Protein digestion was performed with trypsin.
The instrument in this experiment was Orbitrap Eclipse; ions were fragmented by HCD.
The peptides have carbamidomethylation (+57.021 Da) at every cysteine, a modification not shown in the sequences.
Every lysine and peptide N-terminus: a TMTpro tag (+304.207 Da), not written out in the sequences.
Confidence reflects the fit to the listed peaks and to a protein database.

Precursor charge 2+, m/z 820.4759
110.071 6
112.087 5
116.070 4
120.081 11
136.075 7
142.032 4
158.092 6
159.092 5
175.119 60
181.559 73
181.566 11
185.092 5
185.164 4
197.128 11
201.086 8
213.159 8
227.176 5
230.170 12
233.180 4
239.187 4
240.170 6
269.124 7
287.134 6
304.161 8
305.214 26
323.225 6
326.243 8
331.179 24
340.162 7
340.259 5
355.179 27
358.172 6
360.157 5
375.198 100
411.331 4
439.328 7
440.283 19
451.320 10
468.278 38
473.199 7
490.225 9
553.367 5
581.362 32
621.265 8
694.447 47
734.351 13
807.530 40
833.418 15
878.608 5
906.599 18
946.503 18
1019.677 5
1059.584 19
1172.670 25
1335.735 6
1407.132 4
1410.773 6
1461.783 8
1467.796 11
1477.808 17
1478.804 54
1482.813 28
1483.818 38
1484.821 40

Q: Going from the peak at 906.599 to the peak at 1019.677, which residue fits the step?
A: The residue mass of leucine or isoleucine (L/I) is 113.084, which matches the gap of 113.078.

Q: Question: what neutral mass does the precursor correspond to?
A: It is 1638.937 Da, since (m/z − 1.00728) × 2 gives that value.

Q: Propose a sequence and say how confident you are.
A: YLLLVLMDAER
ID confidence: 99%

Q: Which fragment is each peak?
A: 175.12 y1 +R, 304.16 y2 +E, 375.20 y3 +A, 490.23 y4 +D, 621.27 y5 +M, 734.35 y6 +L, 833.42 y7 +V, 946.50 y8 +L, 1059.58 y9 +L, 1172.67 y10 +L, 468.28 b1 +Y, 581.36 b2 +L, 694.45 b3 +L, 807.53 b4 +L, 906.60 b5 +V, 1019.68 b6 +L, 158.09 y1-17, 287.13 y2-17, 358.17 y3-17, 473.20 y4-17, 440.28 a1, 553.37 a2, 878.61 a5, 185.16 int. LV-28, 201.09 int. AE, 213.16 int. LV, 227.18 int. LL, 326.24 int. LLV, 340.26 int. LLL, 360.16 int. LMD, 439.33 int. LLLV, 112.09 immonium R-17, 136.08 immonium Y, 305.21 cleaved tag

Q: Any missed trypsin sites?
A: No, none.

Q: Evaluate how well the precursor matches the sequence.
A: +2.0 ppm, based on a calculated m/z of 820.4743.

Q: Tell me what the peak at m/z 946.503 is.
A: At m/z 946.503: y8, corresponding to the last 8 residues (LVLMDAER), charge 1+.

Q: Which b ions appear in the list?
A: b1, b2, b3, b4, b5 and b6.